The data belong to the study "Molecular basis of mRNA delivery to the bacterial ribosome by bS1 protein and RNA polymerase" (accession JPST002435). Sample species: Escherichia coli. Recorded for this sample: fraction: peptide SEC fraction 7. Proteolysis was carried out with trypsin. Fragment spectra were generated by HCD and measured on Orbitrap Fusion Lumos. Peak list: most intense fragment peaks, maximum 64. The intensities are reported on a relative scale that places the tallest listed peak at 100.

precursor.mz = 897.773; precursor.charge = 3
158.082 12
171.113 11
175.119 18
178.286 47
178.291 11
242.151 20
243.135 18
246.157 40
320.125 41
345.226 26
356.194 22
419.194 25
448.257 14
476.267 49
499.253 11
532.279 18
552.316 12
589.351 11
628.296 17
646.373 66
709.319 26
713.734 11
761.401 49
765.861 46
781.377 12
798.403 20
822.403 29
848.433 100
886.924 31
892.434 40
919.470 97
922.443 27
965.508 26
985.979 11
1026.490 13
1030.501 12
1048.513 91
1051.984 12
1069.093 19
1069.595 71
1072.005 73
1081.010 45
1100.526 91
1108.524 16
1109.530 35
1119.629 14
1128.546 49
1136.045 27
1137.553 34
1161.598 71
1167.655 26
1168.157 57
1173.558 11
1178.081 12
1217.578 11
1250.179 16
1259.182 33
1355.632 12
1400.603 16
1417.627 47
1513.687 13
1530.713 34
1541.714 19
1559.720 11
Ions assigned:
175.119	y_1 +R
246.157	y_2 +A
345.226	y_3 +V
476.267	y_4 +M
589.351	y_5 +I
646.373	y_6 +G
761.401	y_7 +D
848.433	y_8 +S
919.470	y_9 +A
1048.513	y_10 +E
1161.598	y_11 +L
243.135	b_2 +IE
628.296	b_5 +NQE[Methyl]
798.403	b_7 +GL
1026.490	b_9 +NN
1173.558	b_10 +F
1417.627	b_12 +DE
1530.713	b_13 +I
1030.501	y_10-H2O
781.377	b_7-NH3
1400.603	b_12-NH3
1513.687	b_13-NH3
171.113	internal GL
Sequences that fit:
1) IENQE[Methyl]GLNNFDEILEASDGIMVAR	0.45
2) IE[Methyl]NQEGLNNFDEILEASDGIMVAR	0.25
Neutral mass: 2690.297 Da